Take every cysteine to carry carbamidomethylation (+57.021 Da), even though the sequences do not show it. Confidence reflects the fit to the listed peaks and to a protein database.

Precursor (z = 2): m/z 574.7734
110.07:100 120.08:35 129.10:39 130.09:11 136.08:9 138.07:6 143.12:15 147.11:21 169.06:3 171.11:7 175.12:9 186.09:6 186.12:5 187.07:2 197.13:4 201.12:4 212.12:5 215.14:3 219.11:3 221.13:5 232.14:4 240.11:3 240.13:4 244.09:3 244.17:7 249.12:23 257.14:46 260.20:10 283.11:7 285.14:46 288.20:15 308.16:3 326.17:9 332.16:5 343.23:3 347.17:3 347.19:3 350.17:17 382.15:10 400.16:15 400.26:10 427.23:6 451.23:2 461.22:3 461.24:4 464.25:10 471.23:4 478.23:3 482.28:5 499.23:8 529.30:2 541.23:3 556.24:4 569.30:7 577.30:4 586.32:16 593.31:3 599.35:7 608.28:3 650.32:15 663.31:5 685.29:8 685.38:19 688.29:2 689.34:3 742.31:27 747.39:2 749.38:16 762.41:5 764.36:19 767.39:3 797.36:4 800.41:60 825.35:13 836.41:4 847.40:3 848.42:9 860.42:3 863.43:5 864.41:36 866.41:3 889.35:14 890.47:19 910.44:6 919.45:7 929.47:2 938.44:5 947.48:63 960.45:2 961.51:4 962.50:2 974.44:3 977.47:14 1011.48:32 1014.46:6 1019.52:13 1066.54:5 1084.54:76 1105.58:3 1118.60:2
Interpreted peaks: {"y1": 147.11, "y2": 260.20, "y4": 464.25, "y6": 650.32, "y7": 749.38, "y8": 864.41, "y9": 1011.48, "b2": 285.14, "b3": 400.16, "b4": 499.23, "b6": 685.29, "b7": 742.31, "b8": 889.35, "y1-H2O": 129.10, "y1-NH3": 130.09, "y3-CH4SO": 343.23, "y4-CH4SO": 400.26, "y5-CH4SO": 529.30, "y6-CH4SO": 586.32, "y7-CH4SO": 685.38, "y8-CH4SO": 800.41, "y9-CH4SO": 947.48, "b3-H2O": 382.15, "b8-CH4SO": 825.35, "b9-CH4SO": 938.44, "a2": 257.14, "a4": 471.23, "GEG internal": 244.09, "immonium H": 110.07, "immonium F": 120.08}
Top candidate: HFDVGEGM(+15.99)LK (99%)
Modified residues: oxidation on M8; Chemical formula: C50H77N13O16S; Calculated mass: 1147.5332 Da; Error: -0.8 ppm; Bond coverage: 8 of 9; Residues the ladder does not order: G5-E6

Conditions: Digestion enzyme: trypsin. Instrument | Orbitrap Exploris 480.